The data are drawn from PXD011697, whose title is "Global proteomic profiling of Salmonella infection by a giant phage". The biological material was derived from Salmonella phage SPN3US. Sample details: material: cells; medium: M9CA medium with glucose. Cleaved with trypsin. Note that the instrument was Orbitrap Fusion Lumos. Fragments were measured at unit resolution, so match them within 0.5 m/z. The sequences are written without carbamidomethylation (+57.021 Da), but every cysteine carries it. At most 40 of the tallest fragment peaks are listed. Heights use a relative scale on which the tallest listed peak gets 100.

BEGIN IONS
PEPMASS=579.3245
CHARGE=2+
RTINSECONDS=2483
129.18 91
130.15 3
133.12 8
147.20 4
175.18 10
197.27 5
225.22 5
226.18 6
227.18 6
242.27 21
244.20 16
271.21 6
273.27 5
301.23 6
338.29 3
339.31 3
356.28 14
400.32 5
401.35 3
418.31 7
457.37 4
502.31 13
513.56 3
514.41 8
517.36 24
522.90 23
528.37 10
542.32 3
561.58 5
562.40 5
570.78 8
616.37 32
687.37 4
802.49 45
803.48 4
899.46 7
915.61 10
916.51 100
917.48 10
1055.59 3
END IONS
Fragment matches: y1 (175.18), y3 (418.31), y4 (517.36), y5 (616.37), y6 (802.49), y7 (916.51), y8 2+ (522.90), b2 (242.27), b3 (356.28), b4 (542.32), y3-H2O (400.32), y7-NH3 (899.46), b2-NH3 (225.22), b3-H2O (338.29), b3-NH3 (339.31), y6 isotope (803.48), y7 isotope (917.48)
Assignment: LKNWVVNER, 99%
PTMs: none
Molecular formula: C52H84N16O14
Theoretical neutral mass: 1156.6353 Da
Matched intensity: 58%
Bond coverage: 7 of 8
Measured neutral mass: 1156.634 Da
Order taken from the database: N7-E8